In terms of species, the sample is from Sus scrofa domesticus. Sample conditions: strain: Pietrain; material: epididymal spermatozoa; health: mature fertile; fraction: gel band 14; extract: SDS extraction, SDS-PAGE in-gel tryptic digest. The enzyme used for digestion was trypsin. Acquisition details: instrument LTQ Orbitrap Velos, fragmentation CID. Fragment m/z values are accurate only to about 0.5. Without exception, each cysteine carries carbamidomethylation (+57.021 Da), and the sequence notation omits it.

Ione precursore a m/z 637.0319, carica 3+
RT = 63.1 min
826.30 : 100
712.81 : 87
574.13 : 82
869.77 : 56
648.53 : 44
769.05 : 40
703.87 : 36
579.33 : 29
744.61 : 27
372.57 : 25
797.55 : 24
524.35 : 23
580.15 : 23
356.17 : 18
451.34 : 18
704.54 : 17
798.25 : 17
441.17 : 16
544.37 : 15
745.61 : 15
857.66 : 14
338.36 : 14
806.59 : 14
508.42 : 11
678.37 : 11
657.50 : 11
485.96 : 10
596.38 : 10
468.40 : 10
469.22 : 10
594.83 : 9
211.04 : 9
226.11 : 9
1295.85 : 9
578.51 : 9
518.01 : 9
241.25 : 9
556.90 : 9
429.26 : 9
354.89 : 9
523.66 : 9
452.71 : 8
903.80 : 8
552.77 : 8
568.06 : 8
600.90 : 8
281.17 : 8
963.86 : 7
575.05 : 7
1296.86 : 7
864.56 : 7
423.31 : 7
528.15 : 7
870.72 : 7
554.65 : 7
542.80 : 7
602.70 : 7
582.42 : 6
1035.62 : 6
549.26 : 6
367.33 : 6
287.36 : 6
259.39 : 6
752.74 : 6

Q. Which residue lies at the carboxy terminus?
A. Lysine (K).

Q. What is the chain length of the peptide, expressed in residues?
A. Residue count: 19.

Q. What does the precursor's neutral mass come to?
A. Computed: 1908.074 Da. Method: (m/z − 1.00728) × 3.

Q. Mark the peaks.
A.
b3-H2O	241.25
b3	259.39
b6-H2O	468.40
b6-NH3	469.22
y9^2+	485.96
b11-H2O^2+	518.01
y10^2+	542.80
y5	544.37
b7-H2O	596.38
y12^2+	648.53
y6	657.50
y13^2+	712.81
y7	744.61
y7 13C	745.61
y14^2+	769.05
y15^2+	797.55
y16^2+	826.30
y8	857.66
y17^2+	869.77
b11-NH3	1035.62
y12	1295.85
y12 13C	1296.86

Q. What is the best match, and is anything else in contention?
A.
1) GNSGGIQPDLLISLTAPKK [99%]

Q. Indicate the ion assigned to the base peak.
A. The m/z 826.30 peak is y16^2+, meaning the last 16 residues (GGIQPDLLISLTAPKK), charge 2+.

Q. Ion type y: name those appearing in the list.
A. y5, y6, y7, y8, y9, y10, y12, y13, y14, y15, y16 and y17.